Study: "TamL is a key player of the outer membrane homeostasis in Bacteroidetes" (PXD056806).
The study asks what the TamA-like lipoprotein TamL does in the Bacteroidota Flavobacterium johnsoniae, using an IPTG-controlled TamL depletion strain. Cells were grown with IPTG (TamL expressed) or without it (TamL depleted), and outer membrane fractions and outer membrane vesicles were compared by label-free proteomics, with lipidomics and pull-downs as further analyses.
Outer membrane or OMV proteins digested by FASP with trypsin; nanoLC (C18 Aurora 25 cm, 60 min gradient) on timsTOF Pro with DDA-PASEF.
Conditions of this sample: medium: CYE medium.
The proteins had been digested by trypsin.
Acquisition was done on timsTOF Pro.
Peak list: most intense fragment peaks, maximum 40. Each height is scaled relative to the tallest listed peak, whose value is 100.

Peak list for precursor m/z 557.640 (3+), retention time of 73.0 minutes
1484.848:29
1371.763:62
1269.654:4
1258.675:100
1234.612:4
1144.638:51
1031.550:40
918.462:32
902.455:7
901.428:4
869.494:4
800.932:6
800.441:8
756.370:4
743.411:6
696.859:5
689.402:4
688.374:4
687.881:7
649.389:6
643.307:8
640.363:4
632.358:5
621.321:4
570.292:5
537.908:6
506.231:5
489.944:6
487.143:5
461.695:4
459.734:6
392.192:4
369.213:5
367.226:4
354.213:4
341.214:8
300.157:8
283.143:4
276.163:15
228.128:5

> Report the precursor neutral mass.
First m/z − 1.00728, then × 3: 1669.898 Da.

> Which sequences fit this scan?
ADILNLLNDGKIDTR
Confidence: 0.99

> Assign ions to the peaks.
276.16 -> y2; 689.40 -> y6; 918.46 -> y8; 459.73 -> y8(2+); 1031.55 -> y9; 1144.64 -> y10; 1258.68 -> y11; 1371.76 -> y12; 1484.85 -> y13; 800.44 -> y14(2+); 300.16 -> b3; 640.36 -> b6; 901.43 -> y8-NH3; 621.32 -> y11-NH3(2+); 632.36 -> b12-NH3(2+)

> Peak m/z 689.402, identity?
Assignment for m/z 689.402: y6, i.e. the last 6 residues (GKIDTR), charge 1+.

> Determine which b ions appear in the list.
b3 and b6.

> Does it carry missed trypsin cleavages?
It contains 1, located after K11.